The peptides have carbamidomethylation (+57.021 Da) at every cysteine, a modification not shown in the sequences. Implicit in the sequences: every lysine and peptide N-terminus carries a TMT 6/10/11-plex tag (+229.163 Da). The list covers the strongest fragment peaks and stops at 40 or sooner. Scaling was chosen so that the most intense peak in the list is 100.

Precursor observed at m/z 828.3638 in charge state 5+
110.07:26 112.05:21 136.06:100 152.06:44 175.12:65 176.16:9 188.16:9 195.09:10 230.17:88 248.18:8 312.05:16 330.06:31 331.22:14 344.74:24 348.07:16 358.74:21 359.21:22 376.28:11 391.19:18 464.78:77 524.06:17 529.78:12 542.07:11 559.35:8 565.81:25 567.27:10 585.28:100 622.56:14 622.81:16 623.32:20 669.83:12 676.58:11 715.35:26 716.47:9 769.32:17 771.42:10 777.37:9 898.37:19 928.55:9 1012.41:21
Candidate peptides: unassigned
Measured neutral mass: 4136.783 Da

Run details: Sample source (organism): Mus musculus. Experimental condition: strain: C57BL/6J; material: pancreatic islets.